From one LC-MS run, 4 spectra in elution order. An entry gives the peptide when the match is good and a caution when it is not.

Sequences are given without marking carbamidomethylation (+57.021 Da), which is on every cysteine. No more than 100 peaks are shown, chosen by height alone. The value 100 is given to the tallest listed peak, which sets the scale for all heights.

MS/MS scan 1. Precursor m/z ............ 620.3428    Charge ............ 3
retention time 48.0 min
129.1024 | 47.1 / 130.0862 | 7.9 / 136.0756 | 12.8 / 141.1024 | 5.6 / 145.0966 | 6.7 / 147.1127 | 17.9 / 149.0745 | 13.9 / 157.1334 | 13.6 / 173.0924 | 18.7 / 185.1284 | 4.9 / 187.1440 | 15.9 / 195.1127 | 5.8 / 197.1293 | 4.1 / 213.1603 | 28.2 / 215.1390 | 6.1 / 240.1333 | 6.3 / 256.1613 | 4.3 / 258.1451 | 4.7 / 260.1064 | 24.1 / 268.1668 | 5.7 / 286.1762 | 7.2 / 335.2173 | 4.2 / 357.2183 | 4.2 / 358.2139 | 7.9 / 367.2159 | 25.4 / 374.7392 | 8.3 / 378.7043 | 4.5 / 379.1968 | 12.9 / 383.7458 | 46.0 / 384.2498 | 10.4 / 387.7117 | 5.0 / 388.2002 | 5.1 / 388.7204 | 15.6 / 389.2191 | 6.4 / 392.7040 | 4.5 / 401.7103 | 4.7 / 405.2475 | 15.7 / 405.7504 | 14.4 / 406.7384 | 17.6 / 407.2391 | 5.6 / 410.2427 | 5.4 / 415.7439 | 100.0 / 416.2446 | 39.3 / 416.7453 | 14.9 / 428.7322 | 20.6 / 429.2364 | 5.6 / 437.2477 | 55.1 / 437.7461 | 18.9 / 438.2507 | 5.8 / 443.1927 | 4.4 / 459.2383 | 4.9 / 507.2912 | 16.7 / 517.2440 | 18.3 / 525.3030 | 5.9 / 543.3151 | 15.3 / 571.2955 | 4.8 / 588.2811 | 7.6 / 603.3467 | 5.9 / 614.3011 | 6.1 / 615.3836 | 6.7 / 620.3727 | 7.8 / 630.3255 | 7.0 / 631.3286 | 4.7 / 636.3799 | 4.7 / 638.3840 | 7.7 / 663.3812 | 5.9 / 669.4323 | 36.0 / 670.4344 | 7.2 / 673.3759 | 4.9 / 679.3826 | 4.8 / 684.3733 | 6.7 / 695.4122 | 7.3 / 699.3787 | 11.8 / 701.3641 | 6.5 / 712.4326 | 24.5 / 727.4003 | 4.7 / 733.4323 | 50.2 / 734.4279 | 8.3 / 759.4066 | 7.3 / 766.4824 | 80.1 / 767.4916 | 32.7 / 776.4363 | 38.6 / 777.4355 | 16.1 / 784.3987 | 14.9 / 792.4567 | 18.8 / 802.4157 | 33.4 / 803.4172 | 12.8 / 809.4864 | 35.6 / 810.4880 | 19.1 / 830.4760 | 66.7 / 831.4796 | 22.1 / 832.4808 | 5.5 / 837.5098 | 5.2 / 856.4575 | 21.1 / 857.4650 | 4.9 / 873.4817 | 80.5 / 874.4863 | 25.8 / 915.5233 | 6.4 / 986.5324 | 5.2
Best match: MQKEITALAPPTM[Oxidation]K[Carbamyl]IK - fairly confident, 90%
Precursor error: +0.5 ppm
Share of listed intensity explained: 43%
Bond coverage: 9 of 15
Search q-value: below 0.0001
Stretches of unproven order: M1-Q2, T6-A7, L8-A9, T12-I15
Peak assignments:
y7+ 873.4817
y7++ 437.2477
y1-H2O+ 129.1024
y6+ 776.4363
y7-CH4SO+ 809.4864
b7+ 802.4157
y7+ isotope 874.4863
y6-CH4SO+ 712.4326
b2+ 260.1064
y7-NH3+ 856.4575
y7-NH3++ 428.7322
y7-CH4SO+ isotope 810.4880
y7++ isotope 437.7461
b4+ 517.2440
y1+ 147.1127
y6+ isotope 777.4355
y7-CH4SO++ 405.2475
y6++ 388.7204
b7-H2O+ 784.3987
y7-CH4SO++ isotope 405.7504
b7+ isotope 803.4172
y1-NH3+ 130.0862
y6-NH3+ 759.4066
int(ITA) 286.1762
b5+ 630.3255
y5-CH4SO+ 615.3836
y6++ isotope 389.2191
int(PPTM[Oxidation]K[Carbamyl]) 614.3011
y12-NH3++ 663.3812
y7++ 2nd isotope 438.2507
int(ITA-H2O) 268.1668
y7-NH3++ isotope 429.2364
b9+ 986.5324
b3+ 388.2002
y7-NH3+ isotope 857.4650
y5+ 679.3826
y13-H2O++ 727.4003
b5+ isotope 631.3286
b7++ 401.7103
b7-H2O++ 392.7040
int(PPTM[Oxidation]) 443.1927

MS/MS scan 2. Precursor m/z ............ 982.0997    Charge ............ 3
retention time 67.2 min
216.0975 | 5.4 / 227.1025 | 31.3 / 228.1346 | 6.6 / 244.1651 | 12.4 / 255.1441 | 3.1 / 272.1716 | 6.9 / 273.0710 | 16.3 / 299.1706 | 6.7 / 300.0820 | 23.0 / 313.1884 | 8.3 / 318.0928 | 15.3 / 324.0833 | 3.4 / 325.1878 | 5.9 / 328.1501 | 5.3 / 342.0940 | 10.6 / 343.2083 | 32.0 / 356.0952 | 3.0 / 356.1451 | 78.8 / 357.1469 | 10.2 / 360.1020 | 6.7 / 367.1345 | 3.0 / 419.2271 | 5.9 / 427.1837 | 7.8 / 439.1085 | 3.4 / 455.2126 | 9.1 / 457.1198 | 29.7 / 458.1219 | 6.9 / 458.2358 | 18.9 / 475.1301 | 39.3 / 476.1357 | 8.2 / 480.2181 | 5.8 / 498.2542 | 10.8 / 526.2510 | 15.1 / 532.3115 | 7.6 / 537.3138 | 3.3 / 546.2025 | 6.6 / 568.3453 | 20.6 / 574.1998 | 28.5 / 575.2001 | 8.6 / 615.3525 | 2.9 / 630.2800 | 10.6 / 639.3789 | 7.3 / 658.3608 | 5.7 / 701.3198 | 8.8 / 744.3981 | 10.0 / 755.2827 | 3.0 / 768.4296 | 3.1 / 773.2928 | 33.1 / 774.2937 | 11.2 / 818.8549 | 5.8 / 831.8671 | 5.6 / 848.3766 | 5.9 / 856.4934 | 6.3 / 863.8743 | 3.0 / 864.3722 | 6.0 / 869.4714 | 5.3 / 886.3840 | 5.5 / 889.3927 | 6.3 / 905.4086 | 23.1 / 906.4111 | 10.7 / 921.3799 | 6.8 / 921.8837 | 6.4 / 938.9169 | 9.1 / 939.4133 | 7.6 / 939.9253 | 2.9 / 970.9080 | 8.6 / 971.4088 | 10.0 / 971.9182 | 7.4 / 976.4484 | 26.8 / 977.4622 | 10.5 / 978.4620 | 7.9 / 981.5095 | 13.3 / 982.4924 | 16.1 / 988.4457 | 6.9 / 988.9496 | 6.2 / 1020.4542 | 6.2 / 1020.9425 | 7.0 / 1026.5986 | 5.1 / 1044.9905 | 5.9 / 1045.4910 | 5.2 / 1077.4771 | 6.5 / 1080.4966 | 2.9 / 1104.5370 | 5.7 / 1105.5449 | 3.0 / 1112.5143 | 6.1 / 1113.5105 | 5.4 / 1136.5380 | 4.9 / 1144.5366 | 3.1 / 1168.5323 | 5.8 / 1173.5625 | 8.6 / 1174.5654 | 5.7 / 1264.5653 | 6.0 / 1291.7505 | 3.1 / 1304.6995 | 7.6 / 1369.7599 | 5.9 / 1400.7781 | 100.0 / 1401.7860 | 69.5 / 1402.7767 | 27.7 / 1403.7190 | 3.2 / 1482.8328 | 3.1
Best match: CDDELAALVVDNGSSMCKAGFAGDDAPR selected as M+3 - leaning, 70%; or CDDELAALVVDN[Deamidated]GSSMCKAGFAGDDAPR selected as M+2 - doubtful, 15%
The extra dalton could be deamidation or an isotope peak.
Source protein: Actin (DPMN_182593, A0A9D4DFY6)
Organism: Dreissena polymorpha
Peak assignments for the leading candidate:
y3+ 343.2083
y10+ 976.4484
y9+ 905.4086
y4+ 458.2358
y9+ isotope 906.4111
y6+ 630.2800
y7+ 701.3198
y2+ 272.1716
y12+ 1264.5653
y8+ 848.3766
y10-NH3++ 480.2181
y11+ 1104.5370
y2-NH3+ 255.1441
y11+ isotope 1105.5449

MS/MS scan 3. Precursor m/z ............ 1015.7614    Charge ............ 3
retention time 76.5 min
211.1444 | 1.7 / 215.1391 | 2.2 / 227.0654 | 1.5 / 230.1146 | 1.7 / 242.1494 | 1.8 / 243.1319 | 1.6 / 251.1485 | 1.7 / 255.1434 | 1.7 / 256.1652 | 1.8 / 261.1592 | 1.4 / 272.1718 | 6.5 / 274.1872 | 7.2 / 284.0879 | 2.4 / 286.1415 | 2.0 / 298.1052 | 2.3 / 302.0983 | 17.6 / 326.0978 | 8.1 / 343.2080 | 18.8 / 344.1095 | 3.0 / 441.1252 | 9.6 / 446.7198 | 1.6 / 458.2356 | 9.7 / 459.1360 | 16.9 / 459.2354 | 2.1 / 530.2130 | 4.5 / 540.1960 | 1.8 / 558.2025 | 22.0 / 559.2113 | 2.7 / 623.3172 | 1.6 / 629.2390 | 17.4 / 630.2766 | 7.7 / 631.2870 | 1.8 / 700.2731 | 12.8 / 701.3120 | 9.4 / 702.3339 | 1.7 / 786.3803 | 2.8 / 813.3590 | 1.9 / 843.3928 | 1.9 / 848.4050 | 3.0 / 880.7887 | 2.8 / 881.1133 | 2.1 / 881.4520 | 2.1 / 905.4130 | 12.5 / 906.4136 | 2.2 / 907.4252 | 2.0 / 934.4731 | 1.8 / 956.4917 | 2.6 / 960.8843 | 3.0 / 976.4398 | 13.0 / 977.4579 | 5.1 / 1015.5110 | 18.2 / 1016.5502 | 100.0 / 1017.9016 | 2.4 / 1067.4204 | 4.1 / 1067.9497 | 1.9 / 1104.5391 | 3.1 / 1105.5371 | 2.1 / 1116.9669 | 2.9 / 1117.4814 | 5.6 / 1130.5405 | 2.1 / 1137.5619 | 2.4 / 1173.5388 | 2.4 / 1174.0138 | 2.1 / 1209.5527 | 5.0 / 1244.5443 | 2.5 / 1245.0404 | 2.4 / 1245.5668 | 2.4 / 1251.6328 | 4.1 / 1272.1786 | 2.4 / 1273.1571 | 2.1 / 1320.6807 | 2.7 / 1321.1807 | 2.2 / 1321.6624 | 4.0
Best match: M[Oxidation]CDDEVAALVVDN[Deamidated]GSGMCKAGFAGDDAPR - fairly confident, 85%
Precursor error: +0.1 ppm
Share of listed intensity explained: 26%
Bond coverage: 9 of 28
Source protein: Actin (DPMN_146333, A0A9D4F5N1)
Organism: Dreissena polymorpha
Stretches of unproven order: M1-C18, G24-D25, P28-R29
Peak assignments:
y3+ 343.2080
int(DDA) 302.0983
y10+ 976.4398
y9+ 905.4130
y4+ 458.2356
y7+ 701.3120
y6+ 630.2766
y2+ 272.1718
y11+ 1104.5391
y8+ 848.4050
y25-H2O++ 1245.5668
y9+ isotope 906.4136
y4+ isotope 459.2354
y11+ isotope 1105.5371
y9+ 2nd isotope 907.4252
int(AAL) 256.1652
int(VAA) 242.1494
y2-NH3+ 255.1434

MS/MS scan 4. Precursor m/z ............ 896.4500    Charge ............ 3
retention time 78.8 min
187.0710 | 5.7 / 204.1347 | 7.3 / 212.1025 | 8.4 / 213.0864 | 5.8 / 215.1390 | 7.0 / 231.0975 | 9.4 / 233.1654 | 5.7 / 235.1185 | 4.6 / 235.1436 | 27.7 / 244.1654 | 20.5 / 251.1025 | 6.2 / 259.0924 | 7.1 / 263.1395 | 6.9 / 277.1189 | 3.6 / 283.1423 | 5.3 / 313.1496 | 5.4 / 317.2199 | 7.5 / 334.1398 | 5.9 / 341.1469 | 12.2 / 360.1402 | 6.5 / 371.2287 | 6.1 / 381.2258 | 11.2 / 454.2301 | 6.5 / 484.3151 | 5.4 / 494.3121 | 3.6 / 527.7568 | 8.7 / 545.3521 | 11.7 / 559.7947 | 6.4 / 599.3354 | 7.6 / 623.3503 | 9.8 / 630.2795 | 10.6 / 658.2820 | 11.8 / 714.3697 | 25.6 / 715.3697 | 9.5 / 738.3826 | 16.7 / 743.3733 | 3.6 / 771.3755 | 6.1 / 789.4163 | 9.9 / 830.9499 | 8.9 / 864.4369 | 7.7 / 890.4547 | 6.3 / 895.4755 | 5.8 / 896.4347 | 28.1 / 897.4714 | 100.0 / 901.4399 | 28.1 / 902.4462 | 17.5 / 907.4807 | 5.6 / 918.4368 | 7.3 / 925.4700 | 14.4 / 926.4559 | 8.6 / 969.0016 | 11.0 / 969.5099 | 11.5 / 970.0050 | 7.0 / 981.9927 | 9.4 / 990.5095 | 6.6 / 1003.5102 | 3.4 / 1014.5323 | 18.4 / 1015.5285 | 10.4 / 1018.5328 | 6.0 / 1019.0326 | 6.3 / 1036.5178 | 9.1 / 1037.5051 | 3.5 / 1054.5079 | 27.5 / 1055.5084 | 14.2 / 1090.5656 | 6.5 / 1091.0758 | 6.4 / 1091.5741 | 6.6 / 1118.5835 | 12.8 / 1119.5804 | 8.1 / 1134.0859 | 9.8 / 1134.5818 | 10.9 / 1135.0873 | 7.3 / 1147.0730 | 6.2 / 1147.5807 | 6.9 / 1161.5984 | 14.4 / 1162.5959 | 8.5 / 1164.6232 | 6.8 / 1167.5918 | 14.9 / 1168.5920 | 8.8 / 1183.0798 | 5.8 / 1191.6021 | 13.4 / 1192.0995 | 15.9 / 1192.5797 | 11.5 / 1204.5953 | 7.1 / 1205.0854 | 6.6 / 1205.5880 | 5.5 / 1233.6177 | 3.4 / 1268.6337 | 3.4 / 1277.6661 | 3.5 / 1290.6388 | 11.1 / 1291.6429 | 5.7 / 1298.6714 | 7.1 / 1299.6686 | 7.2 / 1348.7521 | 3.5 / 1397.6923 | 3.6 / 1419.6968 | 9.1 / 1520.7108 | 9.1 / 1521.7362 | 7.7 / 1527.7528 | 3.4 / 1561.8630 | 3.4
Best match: GEFYNEASQVNVAIKEAYDAGLIGK selected as M+1 - leaning, 70%; or GEFYNEASQ[Deamidated]VNVAIKEAYDAGLIGK - doubtful, 10%; or GEFYNEASQVN[Deamidated]VAIKEAYDAGLIGK - doubtful, 5%
The extra dalton could be deamidation or an isotope peak.
Source protein: NADH dehydrogenase [ubiquinone] flavoprotein 1, mitochondrial (DPMN_073525, A0A9D4BZA5)
Organism: Dreissena polymorpha
Peak assignments for the leading candidate:
y5++ 244.1654
y10+ 1036.5178
y3+ 317.2199
y2+ 204.1347
y11+ 1164.6232
prec-NH3+++ 890.4547
y10-H2O+ 1018.5328
b3+ 334.1398
b2+ 187.0710
y9+ 907.4807
y13+ 1348.7521
y15+ 1561.8630
Probably co-isolated: KLEIDDPNELTEEFLYDELHPK (3+, m/z 896.44): b3+ 371.2287, y3+ 381.2258, b4+ 484.3151, y4+ 494.3121, y5+ 623.3503, b6+ 714.3697, y6+ 738.3826, y7+ 901.4399, y8+ 1014.5323, b9+ 1054.5079, y9+ 1161.5984, b10+ 1167.5918, b11+ 1268.6337, y10+ 1290.6388

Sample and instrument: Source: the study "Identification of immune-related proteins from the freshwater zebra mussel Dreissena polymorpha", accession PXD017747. Source organism: Dreissena polymorpha. Digestion of the proteins employed trypsin. MS instrument: Q Exactive HF.